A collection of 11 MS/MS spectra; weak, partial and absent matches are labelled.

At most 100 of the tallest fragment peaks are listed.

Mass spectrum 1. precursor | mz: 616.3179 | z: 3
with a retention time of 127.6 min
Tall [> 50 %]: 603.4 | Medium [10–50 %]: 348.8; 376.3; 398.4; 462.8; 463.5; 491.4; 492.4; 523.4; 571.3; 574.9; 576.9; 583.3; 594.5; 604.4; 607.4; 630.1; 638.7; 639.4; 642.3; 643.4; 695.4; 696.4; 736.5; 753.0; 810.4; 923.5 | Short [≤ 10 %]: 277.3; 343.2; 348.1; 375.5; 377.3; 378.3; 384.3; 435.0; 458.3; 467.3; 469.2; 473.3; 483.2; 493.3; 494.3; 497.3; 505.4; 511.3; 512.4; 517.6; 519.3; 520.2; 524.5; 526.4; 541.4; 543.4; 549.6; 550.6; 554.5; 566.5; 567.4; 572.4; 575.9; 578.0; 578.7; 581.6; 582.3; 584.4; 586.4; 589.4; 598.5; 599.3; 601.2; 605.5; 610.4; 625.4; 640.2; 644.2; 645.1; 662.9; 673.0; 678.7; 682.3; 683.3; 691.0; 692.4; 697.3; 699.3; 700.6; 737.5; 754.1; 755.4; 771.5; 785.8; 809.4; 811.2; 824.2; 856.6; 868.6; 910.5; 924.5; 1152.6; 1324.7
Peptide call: [TMT6plex]-LTHDVELN[Deamidated]LDYER
Probability correct: 0.99
Could also be: none in contention
Theoretical neutral mass: 1845.9311 Da
Error: +0.4 ppm
Bond coverage: 8 of 12
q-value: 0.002
Annotation:
| m/z | ion |
|---|---|
| 467.3 | y3 |
| 582.3 | y4 |
| 695.4 | y5 |
| 810.4 | y6 |
| 923.5 | y7 |
| 753.0 | y12^2 |
| 343.2 | b1 |
| 348.8 | b4^2 |
| 398.4 | b5^2 |
| 519.3 | b7^2 |
| 1152.6 | b8 |
| 576.9 | b8^2 |
| 691.0 | b10^2 |
| 567.4 | y9-18^2 |
| 811.2 | y6 13C |

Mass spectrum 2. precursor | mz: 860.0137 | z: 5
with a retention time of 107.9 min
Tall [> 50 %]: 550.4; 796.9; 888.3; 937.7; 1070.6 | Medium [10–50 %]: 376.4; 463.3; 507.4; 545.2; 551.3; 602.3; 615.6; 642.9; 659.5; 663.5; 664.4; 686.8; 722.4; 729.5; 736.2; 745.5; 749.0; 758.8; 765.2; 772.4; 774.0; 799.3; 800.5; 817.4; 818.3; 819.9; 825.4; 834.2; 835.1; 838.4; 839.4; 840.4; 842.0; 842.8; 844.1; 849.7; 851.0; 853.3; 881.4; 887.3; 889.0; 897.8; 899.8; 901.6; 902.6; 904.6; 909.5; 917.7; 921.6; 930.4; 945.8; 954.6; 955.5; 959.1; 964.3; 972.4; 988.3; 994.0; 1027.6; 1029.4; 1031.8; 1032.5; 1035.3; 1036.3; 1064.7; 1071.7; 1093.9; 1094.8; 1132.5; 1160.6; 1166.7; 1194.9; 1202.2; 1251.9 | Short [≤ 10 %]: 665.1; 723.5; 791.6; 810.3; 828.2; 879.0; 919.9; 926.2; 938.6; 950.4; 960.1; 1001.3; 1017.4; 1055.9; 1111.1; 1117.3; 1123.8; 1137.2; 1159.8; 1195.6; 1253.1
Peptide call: [TMT6plex]-K[TMT6plex]IALESEGRPEEQMESDNC[Carbamidomethyl]SGGDDDWTHLSSK[TMT6plex] via the M+1 peak
Probability correct: 0.55
Could also be: [TMT6plex]-K[TMT6plex]IALESEGRPEEQMESDN[Deamidated]C[Carbamidomethyl]SGGDDDWTHLSSK[TMT6plex] (confidence 0.15); [TMT6plex]-K[TMT6plex]IALESEGRPEEQ[Deamidated]MESDNC[Carbamidomethyl]SGGDDDWTHLSSK[TMT6plex] (confidence 0.10)
Annotation for the first candidate:
| m/z | ion |
|---|---|
| 376.4 | y1 |
| 463.3 | y2 |
| 550.4 | y3 |
| 663.5 | y4 |
| 800.5 | y5 |
| 901.6 | y6 |
| 774.0 | y12^2 |
| 954.6 | y15^2 |
| 615.6 | b7^2 |
| 1029.4 | b14^2 |
| 1137.2 | b16^2 |
| 1194.9 | b17^2 |
| 796.9 | b17^3 |
| 1251.9 | b18^2 |
| 888.3 | b19^3 |
| 1031.8 | b24^3 |
| 835.1 | b11^2 or b18^3 |
| 1070.6 | b25^3 or y7-17 |
| 551.3 | y3 13C |
| 664.4 | y4 13C |
| 902.6 | y6 13C |

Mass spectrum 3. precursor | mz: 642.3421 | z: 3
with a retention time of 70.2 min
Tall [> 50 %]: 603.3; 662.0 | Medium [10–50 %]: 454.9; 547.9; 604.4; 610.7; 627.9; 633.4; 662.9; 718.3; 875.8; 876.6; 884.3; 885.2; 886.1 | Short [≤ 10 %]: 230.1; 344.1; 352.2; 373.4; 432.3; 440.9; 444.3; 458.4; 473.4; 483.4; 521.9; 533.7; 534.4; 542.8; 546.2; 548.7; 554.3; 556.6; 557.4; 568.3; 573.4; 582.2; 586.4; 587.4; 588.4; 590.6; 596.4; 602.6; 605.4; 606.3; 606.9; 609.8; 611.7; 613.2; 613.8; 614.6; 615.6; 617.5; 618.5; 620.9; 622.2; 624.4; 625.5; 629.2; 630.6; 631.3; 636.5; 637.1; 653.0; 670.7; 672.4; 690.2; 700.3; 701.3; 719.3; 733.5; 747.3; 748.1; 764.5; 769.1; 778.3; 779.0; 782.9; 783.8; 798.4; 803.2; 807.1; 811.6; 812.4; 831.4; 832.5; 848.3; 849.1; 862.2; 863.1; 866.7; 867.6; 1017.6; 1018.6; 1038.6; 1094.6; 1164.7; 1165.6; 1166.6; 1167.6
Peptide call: [TMT6plex]-K[TMT6plex]TGYGELN[Deamidated]GNAGER
Probability correct: 0.99
Could also be: none in contention
Theoretical neutral mass: 1924.0056 Da
Error: -0.6 ppm
Bond coverage: 6 of 13
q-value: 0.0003
Annotation:
| m/z | ion |
|---|---|
| 603.3 | y6 |
| 718.3 | y7 |
| 831.4 | y8 |
| 1017.6 | y10 |
| 454.9 | b4^2 |
| 1094.6 | b6 |
| 547.9 | b6^2 |
| 662.0 | b8^2 |
| 811.6 | b12^2 |
| 875.8 | b13^2 |
| 610.7 | y12-18^2 or y12-17^2 |
| 719.3 | y7 13C |
| 832.5 | y8 13C |
| 1018.6 | y10 13C |

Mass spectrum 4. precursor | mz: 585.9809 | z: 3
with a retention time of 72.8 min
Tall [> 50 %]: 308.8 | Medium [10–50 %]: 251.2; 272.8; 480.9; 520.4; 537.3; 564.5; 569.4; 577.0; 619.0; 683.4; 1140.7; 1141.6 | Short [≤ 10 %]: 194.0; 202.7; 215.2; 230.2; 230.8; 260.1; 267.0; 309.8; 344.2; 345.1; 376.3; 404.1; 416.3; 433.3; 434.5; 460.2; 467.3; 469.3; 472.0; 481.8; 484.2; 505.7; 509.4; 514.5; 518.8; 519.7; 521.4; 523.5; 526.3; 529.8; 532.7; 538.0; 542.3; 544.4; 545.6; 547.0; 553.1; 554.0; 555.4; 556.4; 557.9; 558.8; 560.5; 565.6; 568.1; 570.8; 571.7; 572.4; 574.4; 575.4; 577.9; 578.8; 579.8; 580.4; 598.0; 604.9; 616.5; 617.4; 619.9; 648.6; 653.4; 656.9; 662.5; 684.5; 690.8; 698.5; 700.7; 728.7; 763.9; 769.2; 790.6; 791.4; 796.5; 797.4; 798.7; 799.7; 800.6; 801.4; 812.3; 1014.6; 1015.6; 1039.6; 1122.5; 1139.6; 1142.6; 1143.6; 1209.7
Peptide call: [TMT6plex]-RDN[Deamidated]TNEIYSGK[TMT6plex]
Probability correct: 0.95
Could also be: none in contention
Theoretical neutral mass: 1754.9205 Da
Error: +0.2 ppm
Bond coverage: 7 of 10
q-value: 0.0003
Annotation:
| m/z | ion |
|---|---|
| 376.3 | y1 |
| 433.3 | y2 |
| 520.4 | y3 |
| 683.4 | y4 |
| 796.5 | y5 |
| 1140.7 | y8 |
| 570.8 | y8^2 |
| 251.2 | b2^2 |
| 616.5 | b3 |
| 308.8 | b3^2 |
| 480.9 | b6^2 |
| 537.3 | b7^2 |
| 619.0 | b8^2 |
| 662.5 | b9^2 |
| 580.4 | p-18^3 |
| 434.5 | y2 13C |
| 521.4 | y3 13C |
| 617.4 | b3 13C |
| 684.5 | y4 13C |
| 797.4 | y5 13C |
| 1141.6 | y8 13C |

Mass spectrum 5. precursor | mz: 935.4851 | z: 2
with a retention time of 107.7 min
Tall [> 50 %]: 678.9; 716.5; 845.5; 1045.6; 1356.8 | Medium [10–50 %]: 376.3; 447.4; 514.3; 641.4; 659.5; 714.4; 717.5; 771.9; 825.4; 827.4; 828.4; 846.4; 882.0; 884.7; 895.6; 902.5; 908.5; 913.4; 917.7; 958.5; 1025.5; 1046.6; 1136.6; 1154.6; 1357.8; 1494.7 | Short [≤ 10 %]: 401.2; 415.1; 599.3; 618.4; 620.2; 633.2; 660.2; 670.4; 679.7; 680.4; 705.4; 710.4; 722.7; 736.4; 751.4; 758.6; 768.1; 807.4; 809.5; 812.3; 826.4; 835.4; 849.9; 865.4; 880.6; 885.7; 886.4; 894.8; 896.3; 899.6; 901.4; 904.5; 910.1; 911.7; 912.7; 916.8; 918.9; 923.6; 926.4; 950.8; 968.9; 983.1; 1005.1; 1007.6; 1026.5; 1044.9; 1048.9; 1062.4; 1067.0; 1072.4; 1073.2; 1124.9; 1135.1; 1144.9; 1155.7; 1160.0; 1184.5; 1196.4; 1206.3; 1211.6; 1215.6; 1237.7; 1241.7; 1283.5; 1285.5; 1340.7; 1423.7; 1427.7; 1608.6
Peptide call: VDIDAPDVSIEGPDAK[TMT6plex]
Probability correct: 0.99
Could also be: none in contention
Theoretical neutral mass: 1868.9570 Da
Error: -0.7 ppm
Bond coverage: 11 of 15
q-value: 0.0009
Annotation:
| m/z | ion |
|---|---|
| 376.3 | y1 |
| 447.4 | y2 |
| 659.5 | y4 |
| 716.5 | y5 |
| 845.5 | y6 |
| 958.5 | y7 |
| 1045.6 | y8 |
| 1356.8 | y11 |
| 678.9 | y11^2 |
| 1427.7 | y12 |
| 714.4 | y12^2 |
| 771.9 | y13^2 |
| 886.4 | y15^2 |
| 514.3 | b5 |
| 825.4 | b8 |
| 1025.5 | b10 |
| 1154.6 | b11 |
| 1211.6 | b12 |
| 1423.7 | b14 |
| 1494.7 | b15 |
| 641.4 | y4-18 |
| 827.4 | y6-18 |
| 1241.7 | y10-18 |
| 807.4 | b8-18 |
| 1007.6 | b10-18 |
| 1136.6 | b11-18 |
| 828.4 | y14^2 or y6-17 |
| 926.4 | p-18^2 |
| 717.5 | y5 13C |
| 826.4 | b8 13C |
| 846.4 | y6 13C |
| 1026.5 | b10 13C |
| 1046.6 | y8 13C |
| 1155.7 | b11 13C |
| 1357.8 | y11 13C |

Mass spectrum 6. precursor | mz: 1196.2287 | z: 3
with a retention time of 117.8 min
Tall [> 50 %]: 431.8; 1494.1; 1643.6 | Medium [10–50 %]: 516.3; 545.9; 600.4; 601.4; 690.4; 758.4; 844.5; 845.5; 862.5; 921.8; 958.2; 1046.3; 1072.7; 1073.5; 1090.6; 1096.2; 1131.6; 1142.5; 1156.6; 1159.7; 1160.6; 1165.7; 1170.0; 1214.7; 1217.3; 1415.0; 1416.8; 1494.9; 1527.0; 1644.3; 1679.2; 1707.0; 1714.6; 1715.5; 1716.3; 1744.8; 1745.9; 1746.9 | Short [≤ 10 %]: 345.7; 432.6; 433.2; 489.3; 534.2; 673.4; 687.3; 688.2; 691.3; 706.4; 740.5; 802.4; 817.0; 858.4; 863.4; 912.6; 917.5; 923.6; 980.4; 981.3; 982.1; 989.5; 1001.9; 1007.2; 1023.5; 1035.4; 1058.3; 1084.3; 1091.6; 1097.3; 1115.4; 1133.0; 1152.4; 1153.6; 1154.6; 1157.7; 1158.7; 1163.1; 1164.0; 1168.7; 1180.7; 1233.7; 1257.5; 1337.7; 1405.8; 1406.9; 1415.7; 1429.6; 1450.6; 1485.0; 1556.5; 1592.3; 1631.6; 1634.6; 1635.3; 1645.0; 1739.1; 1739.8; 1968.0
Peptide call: [TMT6plex]-APSDSAPGC[Carbamidomethyl]SPC[Carbamidomethyl]TGGLPAN[Deamidated]IQLDIDGDRETER
Probability correct: 0.55
Could also be: [TMT6plex]-APSDSAPGC[Carbamidomethyl]SPC[Carbamidomethyl]TGGLPANIQ[Deamidated]LDIDGDRETER (confidence 0.30)
Annotation for the first candidate:
| m/z | ion |
|---|---|
| 534.2 | y4 |
| 690.4 | y5 |
| 345.7 | y5^2 |
| 862.5 | y7 |
| 431.8 | y7^2 |
| 489.3 | y8^2 |
| 1090.6 | y9 |
| 545.9 | y9^2 |
| 1745.9 | y15 |
| 1007.2 | y18^2 |
| 1214.7 | y22^2 |
| 1415.0 | y26^2 |
| 1450.6 | y27^2 |
| 1494.1 | y28^2 |
| 1643.6 | y31^2 |
| 1096.2 | y31^3 |
| 600.4 | b4 |
| 687.3 | b5 |
| 758.4 | b6 |
| 1159.7 | b10 |
| 1416.8 | b12 |
| 1631.6 | b15 |
| 1744.8 | b16 |
| 1707.0 | b31^2 |
| 516.3 | y4-18 |
| 673.4 | y5-17 |
| 844.5 | y7-18 |
| 740.5 | b6-18 |
| 1142.5 | b10-17 |
| 1131.6 | a10 |
| 921.8 | b17^2 or y16^2 |
| 1072.7 | b9 or y9-18 |
| 601.4 | b4 13C |
| 691.3 | y5 13C |
| 863.4 | y7 13C |
| 1091.6 | y9 13C |
| 1160.6 | b10 13C |
| 1746.9 | y15 13C |

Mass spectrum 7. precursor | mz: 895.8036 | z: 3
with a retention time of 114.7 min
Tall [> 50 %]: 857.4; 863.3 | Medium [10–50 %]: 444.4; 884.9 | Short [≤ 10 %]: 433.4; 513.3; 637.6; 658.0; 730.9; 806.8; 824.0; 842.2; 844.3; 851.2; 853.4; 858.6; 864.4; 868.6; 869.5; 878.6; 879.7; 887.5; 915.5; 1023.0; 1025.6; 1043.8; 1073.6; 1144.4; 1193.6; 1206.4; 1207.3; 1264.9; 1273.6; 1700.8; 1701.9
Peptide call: [TMT6plex]-ASLGSLEGEAEAEASS[Phospho]PK[TMT6plex]GK[TMT6plex]
Probability correct: 0.75
Could also be: [TMT6plex]-ASLGSLEGEAEAEAS[Phospho]SPK[TMT6plex]GK[TMT6plex] (confidence 0.10)
Annotation for the first candidate:
| m/z | ion |
|---|---|
| 1273.6 | b11 |
| 444.4 | y4^2 or b7^2 |
| 863.3 | p-98^3 |

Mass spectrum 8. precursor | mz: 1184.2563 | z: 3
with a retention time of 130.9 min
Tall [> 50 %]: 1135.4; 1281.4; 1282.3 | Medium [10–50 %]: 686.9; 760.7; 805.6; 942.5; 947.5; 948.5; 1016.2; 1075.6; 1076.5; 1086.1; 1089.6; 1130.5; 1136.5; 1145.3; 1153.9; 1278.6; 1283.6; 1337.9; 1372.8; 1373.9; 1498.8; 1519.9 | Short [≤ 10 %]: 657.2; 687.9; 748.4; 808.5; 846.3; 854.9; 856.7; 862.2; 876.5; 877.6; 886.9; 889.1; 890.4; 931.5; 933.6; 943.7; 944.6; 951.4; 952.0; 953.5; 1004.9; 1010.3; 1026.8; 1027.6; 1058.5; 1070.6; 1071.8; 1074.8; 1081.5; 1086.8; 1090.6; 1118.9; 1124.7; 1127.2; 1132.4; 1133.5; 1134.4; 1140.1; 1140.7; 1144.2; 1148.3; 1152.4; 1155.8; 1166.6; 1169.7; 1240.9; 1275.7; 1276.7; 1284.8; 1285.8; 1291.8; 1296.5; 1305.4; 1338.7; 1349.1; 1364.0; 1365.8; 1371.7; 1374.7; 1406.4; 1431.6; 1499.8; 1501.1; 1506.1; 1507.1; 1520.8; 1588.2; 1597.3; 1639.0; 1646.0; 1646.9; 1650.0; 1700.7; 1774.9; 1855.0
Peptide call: [TMT6plex]-QGGQGDGIQVN[Deamidated]SQFQQEFPSLQAAGDQEK[TMT6plex]
Probability correct: 0.70
Could also be: [TMT6plex]-QGGQGDGIQVNSQ[Deamidated]FQQEFPSLQAAGDQEK[TMT6plex] (confidence 0.10); [TMT6plex]-QGGQGDGIQVNSQFQ[Deamidated]QEFPSLQAAGDQEK[TMT6plex] (confidence 0.10)
Annotation for the first candidate:
| m/z | ion |
|---|---|
| 748.4 | y4 |
| 805.6 | y5 |
| 876.5 | y6 |
| 947.5 | y7 |
| 1075.6 | y8 |
| 1275.7 | y10 |
| 1372.8 | y11 |
| 1519.9 | y12 |
| 760.7 | y12^2 |
| 889.1 | y14^2 |
| 1026.8 | y16^2 |
| 1305.4 | y21^2 |
| 1597.3 | y28^2 |
| 942.5 | b8 |
| 1070.6 | b9 |
| 1169.7 | b10 |
| 1371.7 | b12 |
| 1774.9 | b15 |
| 1016.2 | b17^2 |
| 1058.5 | y8-17 |
| 948.5 | y7 13C |
| 1076.5 | y8 13C |
| 1276.7 | y10 13C |
| 1520.8 | y12 13C |

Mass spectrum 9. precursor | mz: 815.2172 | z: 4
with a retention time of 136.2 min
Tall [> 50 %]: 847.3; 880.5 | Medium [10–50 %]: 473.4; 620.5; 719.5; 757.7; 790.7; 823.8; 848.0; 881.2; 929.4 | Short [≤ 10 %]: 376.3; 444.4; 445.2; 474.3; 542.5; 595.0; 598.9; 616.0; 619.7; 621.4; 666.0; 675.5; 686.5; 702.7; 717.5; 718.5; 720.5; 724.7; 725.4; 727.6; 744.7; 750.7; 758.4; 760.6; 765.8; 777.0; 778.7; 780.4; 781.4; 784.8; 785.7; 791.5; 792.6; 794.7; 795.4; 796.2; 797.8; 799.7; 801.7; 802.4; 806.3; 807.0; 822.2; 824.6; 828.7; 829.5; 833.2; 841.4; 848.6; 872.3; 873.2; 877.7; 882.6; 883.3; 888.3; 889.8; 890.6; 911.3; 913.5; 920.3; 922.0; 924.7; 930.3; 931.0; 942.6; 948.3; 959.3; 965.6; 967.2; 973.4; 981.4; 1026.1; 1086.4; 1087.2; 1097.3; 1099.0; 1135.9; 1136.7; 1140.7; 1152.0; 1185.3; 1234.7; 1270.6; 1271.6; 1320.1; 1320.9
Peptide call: [TMT6plex]-EGNK[TMT6plex]PVLFQGNTNPTDVVVAVFPK[TMT6plex]
Probability correct: 0.99
Could also be: none in contention
Theoretical neutral mass: 3256.8428 Da
Error: -1.0 ppm
Bond coverage: 9 of 23
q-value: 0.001
Annotation:
| m/z | ion |
|---|---|
| 376.3 | y1 |
| 473.4 | y2 |
| 620.5 | y3 |
| 719.5 | y4 |
| 790.7 | y5 |
| 889.8 | y6 |
| 929.4 | b13^2 |
| 1086.4 | b16^2 |
| 1135.9 | b17^2 |
| 1185.3 | b18^2 |
| 474.3 | y2 13C |
| 621.4 | y3 13C |
| 720.5 | y4 13C |
| 890.6 | y6 13C |

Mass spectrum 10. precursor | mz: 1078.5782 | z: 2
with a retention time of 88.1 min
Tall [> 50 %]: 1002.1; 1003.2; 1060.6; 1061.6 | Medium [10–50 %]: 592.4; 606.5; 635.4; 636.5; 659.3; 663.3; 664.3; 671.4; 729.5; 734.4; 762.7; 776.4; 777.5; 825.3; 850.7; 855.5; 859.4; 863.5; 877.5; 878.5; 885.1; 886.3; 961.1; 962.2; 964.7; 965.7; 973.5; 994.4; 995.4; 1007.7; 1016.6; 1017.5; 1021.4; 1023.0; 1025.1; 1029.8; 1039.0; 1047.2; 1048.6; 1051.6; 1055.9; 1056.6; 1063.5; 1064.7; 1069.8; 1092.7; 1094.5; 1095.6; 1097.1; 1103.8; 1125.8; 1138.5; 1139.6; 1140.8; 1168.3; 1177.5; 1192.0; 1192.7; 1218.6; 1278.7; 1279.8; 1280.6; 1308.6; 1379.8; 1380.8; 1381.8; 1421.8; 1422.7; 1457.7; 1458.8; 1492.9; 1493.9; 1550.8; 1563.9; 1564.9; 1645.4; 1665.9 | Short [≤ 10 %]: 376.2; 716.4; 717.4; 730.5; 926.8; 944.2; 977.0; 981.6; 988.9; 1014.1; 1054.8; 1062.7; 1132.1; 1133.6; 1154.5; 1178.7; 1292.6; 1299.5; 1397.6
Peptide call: [TMT6plex]-SSSTALTTNVTEQTEK[TMT6plex] via the M+1 peak
Probability correct: 0.99
Could also be: none in contention
Theoretical neutral mass: 2154.1422 Da
Bond coverage: 9 of 15
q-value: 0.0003
Annotation:
| m/z | ion |
|---|---|
| 606.5 | y3 |
| 734.4 | y4 |
| 863.5 | y5 |
| 964.7 | y6 |
| 1063.5 | y7 |
| 1278.7 | y9 |
| 1379.8 | y10 |
| 1492.9 | y11 |
| 1563.9 | y12 |
| 592.4 | b4 |
| 663.3 | b5 |
| 776.4 | b6 |
| 877.5 | b7 |
| 1092.7 | b9 |
| 1292.6 | b11 |
| 1421.8 | b12 |
| 717.4 | y4-17 |
| 635.4 | a5 |
| 376.2 | y1 or a2 |
| 664.3 | b5 13C |
| 777.5 | b6 13C |
| 878.5 | b7 13C |
| 965.7 | y6 13C |
| 1279.8 | y9 13C |

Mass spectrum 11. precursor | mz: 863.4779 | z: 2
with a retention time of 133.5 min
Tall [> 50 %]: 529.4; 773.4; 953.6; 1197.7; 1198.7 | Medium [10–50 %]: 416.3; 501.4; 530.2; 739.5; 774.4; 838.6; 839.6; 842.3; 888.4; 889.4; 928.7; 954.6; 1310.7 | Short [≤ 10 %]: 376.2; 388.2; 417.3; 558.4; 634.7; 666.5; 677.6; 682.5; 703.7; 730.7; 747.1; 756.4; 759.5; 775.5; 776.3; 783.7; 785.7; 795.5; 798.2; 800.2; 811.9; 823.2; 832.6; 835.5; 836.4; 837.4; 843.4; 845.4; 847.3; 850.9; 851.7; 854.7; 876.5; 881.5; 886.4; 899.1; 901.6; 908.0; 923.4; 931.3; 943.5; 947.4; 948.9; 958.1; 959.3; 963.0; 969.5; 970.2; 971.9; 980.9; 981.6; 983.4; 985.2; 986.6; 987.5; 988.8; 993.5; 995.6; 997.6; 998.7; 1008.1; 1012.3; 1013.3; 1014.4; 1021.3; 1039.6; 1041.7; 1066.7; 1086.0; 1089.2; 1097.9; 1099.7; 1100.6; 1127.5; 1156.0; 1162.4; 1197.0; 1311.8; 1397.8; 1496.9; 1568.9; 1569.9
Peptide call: [TMT6plex]-WIPLVN[Deamidated]GGTTQGPR
Probability correct: 0.99
Could also be: none in contention
Theoretical neutral mass: 1724.9413 Da
Error: -0.0 ppm
Bond coverage: 8 of 13
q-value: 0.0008
Annotation:
| m/z | ion |
|---|---|
| 558.4 | y5 |
| 773.4 | y8 |
| 888.4 | y9 |
| 987.5 | y10 |
| 1100.6 | y11 |
| 1197.7 | y12 |
| 1310.7 | y13 |
| 416.3 | b1 |
| 529.4 | b2 |
| 739.5 | b4 |
| 838.6 | b5 |
| 953.6 | b6 |
| 1397.8 | b11 |
| 756.4 | y8-17 |
| 969.5 | y10-18 |
| 388.2 | a1 |
| 501.4 | a2 |
| 854.7 | p-18^2 |
| 417.3 | b1 13C |
| 530.2 | b2 13C |
| 774.4 | y8 13C |
| 839.6 | b5 13C |
| 889.4 | y9 13C |
| 954.6 | b6 13C |
| 1198.7 | y12 13C |
| 1311.8 | y13 13C |

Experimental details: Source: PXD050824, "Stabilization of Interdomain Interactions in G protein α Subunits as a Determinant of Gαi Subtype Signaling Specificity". Taxonomy: Homo sapiens. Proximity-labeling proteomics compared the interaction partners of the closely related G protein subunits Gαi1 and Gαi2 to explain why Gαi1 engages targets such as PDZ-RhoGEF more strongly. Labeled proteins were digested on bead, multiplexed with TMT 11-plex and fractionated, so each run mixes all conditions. The peptides come from proteins digested with trypsin. Instrument = Orbitrap Fusion; fragmentation = CID. Fragment masses are of low resolution, good to about 0.5 m/z.